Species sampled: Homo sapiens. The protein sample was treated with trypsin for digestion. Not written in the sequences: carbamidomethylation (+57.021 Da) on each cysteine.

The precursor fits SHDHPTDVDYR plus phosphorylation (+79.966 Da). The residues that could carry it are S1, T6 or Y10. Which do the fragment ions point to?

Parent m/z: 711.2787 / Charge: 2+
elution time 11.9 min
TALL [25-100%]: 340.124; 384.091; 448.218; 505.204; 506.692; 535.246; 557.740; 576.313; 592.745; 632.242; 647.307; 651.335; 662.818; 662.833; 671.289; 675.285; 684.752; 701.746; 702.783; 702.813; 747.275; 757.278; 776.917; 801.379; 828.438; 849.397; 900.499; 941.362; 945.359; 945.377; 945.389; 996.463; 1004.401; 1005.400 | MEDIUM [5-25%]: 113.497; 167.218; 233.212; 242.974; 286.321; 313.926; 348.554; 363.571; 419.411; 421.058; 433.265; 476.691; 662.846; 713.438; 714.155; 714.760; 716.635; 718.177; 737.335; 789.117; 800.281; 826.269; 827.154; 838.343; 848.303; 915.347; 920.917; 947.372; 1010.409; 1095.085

Checked against y4 at 632.242, b6 at 675.285 and y5 at 747.275: Y10 fits, no fit for T6. Y10, not S1, is consistent with b3 at 340.124, y4 at 632.242 and y7 at 945.377. Y10 bears the modification, and the peptide is SHDHPTDVDY[Phospho]R.

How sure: 0.99
Fragment ions: b3 = 340.124 | y4 = 632.242 | b6 = 675.285 | y5 = 747.275 | y6 = 848.303 | y7 = 945.377 | b9 = 1004.401